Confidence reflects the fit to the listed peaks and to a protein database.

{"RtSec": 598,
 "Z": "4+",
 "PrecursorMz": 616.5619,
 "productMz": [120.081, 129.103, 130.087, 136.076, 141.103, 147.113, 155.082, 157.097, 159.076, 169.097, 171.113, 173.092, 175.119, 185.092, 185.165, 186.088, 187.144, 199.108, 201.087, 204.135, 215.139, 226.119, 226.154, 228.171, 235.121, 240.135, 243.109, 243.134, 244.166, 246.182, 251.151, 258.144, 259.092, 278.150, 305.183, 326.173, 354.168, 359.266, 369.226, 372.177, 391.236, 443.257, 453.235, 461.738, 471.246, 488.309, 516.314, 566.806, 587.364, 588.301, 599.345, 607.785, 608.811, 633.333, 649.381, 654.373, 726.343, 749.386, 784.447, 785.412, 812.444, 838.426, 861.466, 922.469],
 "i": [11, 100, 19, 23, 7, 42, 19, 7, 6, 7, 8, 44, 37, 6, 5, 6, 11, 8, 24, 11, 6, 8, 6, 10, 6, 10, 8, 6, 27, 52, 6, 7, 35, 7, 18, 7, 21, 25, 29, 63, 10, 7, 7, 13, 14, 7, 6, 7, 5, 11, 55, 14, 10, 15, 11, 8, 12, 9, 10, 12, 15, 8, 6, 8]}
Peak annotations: y1 at 147.113; y2 at 204.135; y3 at 305.183; b2 at 201.087; y1-H2O at 129.103; y1-NH3 at 130.087; a2 at 173.092
Proposed peptide: AEGGQSAAAHSAHTVKQEDIAVTGK
Estimated probability: 60%
Observed mass: 2462.218 Da

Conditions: Sample source (organism): Homo sapiens. Proteins were proteolysed with trypsin. Data were collected with HCD fragmentation on Q Exactive Plus.